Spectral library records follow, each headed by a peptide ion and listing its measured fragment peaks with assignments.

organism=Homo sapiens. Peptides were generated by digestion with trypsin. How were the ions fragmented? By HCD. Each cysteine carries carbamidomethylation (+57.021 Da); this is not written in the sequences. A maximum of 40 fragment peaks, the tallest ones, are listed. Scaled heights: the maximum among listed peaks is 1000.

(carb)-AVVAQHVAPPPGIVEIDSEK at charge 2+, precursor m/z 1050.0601
m/z=129.10 int=61 ion=y1-H2O
m/z=147.11 int=73 ion=y1
m/z=214.12 int=285 ion=b2
m/z=290.16 int=90
m/z=299.17 int=86 ion=internal VAQ
m/z=308.17 int=99 ion=internal HVA
m/z=313.19 int=479 ion=b3
m/z=337.16 int=112 ion=internal AQH
m/z=363.19 int=138 ion=y3
m/z=384.22 int=359 ion=b4
m/z=436.23 int=138 ion=internal VAQH
m/z=462.27 int=99 ion=internal PPPGI
m/z=478.22 int=120 ion=y4
m/z=507.27 int=69
m/z=535.30 int=69
m/z=561.34 int=86 ion=internal PPPGIV
m/z=591.30 int=100 ion=y5
m/z=606.34 int=159
m/z=621.35 int=149 ion=a6
m/z=649.34 int=516 ion=b6
m/z=690.38 int=109
m/z=705.41 int=130
m/z=720.34 int=144 ion=y6
m/z=720.41 int=74 ion=a7
m/z=748.41 int=389 ion=b7
m/z=776.44 int=117
m/z=803.47 int=66
m/z=819.45 int=439 ion=b8
m/z=821.44 int=82
m/z=918.49 int=146
m/z=989.51 int=66 ion=y9
m/z=1086.57 int=213 ion=y10
m/z=1134.57 int=65
m/z=1183.62 int=426 ion=y11
m/z=1262.67 int=75 ion=y12-H2O
m/z=1280.67 int=1000 ion=y12
m/z=1351.71 int=421 ion=y13
m/z=1450.78 int=65 ion=y14
m/z=1587.83 int=63 ion=y15
m/z=1588.87 int=69
Estimated probability: 99%

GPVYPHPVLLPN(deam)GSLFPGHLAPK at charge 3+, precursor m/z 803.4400
m/z=120.08 int=598 ion=Imm-F
m/z=129.10 int=481 ion=y1-H2O
m/z=130.09 int=203 ion=y1-NH3
m/z=136.08 int=493 ion=Imm-Y
m/z=147.11 int=334 ion=y1
m/z=155.08 int=230 ion=b2
m/z=173.13 int=219 ion=internal SL-CO
m/z=175.12 int=302
m/z=185.17 int=147
m/z=187.14 int=198
m/z=197.13 int=197 ion=internal PV
m/z=201.12 int=220 ion=internal SL
m/z=215.14 int=188
m/z=226.16 int=193 ion=a3
m/z=228.13 int=324
m/z=235.12 int=250 ion=internal PH
m/z=244.17 int=518 ion=y2
m/z=254.15 int=183 ion=b3
m/z=315.20 int=181 ion=y3
m/z=326.23 int=155
m/z=360.21 int=218 ion=y7++
m/z=476.26 int=398 ion=internal PGHLA
m/z=623.33 int=164 ion=a6
m/z=651.33 int=164 ion=b6
m/z=656.29 int=218
m/z=657.41 int=172 ion=internal PHPVLL
m/z=668.36 int=581 ion=y13++
m/z=719.42 int=1000 ion=y7
m/z=748.39 int=148
m/z=769.38 int=205
m/z=866.49 int=297 ion=y8
m/z=960.53 int=355 ion=b9
m/z=1045.63 int=169 ion=a10
m/z=1073.62 int=950 ion=b10
m/z=1091.55 int=171
m/z=1092.55 int=334
m/z=1123.64 int=161 ion=y11
m/z=1239.66 int=153
m/z=1335.71 int=291 ion=y13
m/z=1555.75 int=175
Estimated probability: 99%